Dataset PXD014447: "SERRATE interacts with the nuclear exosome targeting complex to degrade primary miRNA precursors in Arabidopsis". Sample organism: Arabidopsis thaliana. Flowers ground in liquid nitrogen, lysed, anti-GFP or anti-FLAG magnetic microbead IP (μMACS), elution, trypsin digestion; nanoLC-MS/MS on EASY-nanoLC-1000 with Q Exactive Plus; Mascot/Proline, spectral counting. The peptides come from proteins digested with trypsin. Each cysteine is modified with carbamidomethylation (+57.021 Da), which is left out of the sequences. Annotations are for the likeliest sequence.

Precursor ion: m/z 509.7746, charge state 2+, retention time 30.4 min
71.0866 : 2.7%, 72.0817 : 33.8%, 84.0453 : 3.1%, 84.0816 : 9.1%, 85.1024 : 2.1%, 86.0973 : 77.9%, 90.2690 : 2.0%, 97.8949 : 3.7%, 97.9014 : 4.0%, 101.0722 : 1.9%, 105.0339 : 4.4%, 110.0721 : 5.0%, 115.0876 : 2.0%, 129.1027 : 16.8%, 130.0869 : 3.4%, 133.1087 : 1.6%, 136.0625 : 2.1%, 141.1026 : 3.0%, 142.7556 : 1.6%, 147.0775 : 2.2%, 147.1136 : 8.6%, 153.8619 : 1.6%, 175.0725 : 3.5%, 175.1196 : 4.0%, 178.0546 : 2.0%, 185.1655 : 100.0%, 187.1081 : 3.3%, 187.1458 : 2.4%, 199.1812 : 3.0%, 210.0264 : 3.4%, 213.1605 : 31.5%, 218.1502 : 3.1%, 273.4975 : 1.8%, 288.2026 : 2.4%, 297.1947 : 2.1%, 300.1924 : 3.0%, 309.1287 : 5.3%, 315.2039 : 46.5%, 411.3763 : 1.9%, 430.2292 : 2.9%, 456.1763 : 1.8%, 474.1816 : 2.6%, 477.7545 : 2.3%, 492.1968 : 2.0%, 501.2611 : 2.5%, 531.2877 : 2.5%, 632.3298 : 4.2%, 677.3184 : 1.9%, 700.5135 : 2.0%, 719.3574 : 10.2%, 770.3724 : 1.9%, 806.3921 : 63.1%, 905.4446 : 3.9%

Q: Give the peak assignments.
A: [(147.1136, "y1 +K"), (218.1502, "y2 +A"), (315.2039, "y3 +P"), (430.2292, "y4 +D"), (531.2877, "y5 +T"), (632.3298, "y6 +T"), (719.3574, "y7 +S"), (806.3921, "y8 +S"), (213.1605, "b2 +LV"), (300.1924, "b3 +S"), (129.1027, "y1-H2O"), (130.0869, "y1-NH3"), (297.1947, "y3-H2O"), (185.1655, "a2"), (501.2611, "precursor-NH3++"), (147.0775, "int. SS-CO"), (175.0725, "int. SS"), (187.1081, "int. VS"), (72.0817, "imm(V)"), (84.0816, "imm(K-NH3)"), (86.0973, "imm(L/I)")]

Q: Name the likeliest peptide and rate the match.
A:
1) LVSSTTDPAK (99%)

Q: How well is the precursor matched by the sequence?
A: Compared with the calculated m/z (509.7744), the error amounts to +0.4 ppm.

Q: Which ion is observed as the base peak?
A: Ion a2 is the peak at m/z 185.1655: the first 2 residues (LV), charge 1+, minus CO.

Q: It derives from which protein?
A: Transcription initiation factor TFIID subunit 2 (TAF2, Q8LPF0), residues 1329 to 1338; number of other genes with the same peptide: 2.